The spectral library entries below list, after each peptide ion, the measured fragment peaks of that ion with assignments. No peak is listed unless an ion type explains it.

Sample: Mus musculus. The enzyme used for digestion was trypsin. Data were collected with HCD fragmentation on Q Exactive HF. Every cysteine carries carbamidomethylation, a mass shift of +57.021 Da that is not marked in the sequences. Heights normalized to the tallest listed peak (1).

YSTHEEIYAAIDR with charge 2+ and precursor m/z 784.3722
<pre>
(136.075 0.400) = imm. Y
(175.118 1.000) = y1
(201.122 0.163) = int ID-CO
(221.103 0.086) = int TH-H2O
(223.108 0.090) = a2
(229.117 0.086) = int ID
(233.092 0.084) = b2-H2O
(239.113 0.294) = int TH
(249.096 0.154) = int HE-H2O
(267.108 0.221) = int HE
(290.144 0.083) = y2
(334.136 0.089) = b3-H2O
(368.152 0.124) = int THE
(403.225 0.085) = y3
(461.211 0.176) = a4
(471.194 0.080) = b4-H2O
(474.262 0.121) = y4
(489.204 0.176) = b4
(545.305 0.226) = y5
(608.801 0.559) = y10++
(618.254 0.201) = b5
(659.323 0.214) = y11++
(702.828 0.125) = y12++
(708.368 0.509) = y6
(747.285 0.152) = b6
(775.359 0.083) = precursor-H2O++
(775.863 0.176) = precursor-NH3++
(821.453 0.333) = y7
(860.364 0.111) = b7
(950.495 0.552) = y8
(1079.534 0.663) = y9
</pre>
Confidence: secure

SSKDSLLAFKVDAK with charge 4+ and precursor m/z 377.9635
<pre>
(120.081 0.946) = imm. F
(129.102 1.000) = y1-H2O
(130.086 0.169) = y1-NH3
(147.076 0.074) = a2
(147.112 0.250) = y1
(200.139 0.065) = y2-H2O
(201.122 0.075) = y2-NH3
(218.149 0.611) = y2
(331.160 0.078) = int SKD
(333.176 0.148) = y3
(343.196 0.114) = int KVD
(354.205 0.095) = y6++
(389.726 0.276) = y7++
(400.180 0.097) = b4-H2O
(418.194 0.072) = b4
(432.245 0.235) = y4
(446.268 0.102) = y8++
(487.211 0.098) = b5-H2O
(505.221 0.166) = b5
(560.338 0.192) = y5
(600.291 0.071) = b6-H2O
(618.310 0.104) = b6
(707.401 0.103) = y6
(778.442 0.089) = y7
</pre>
Confidence: secure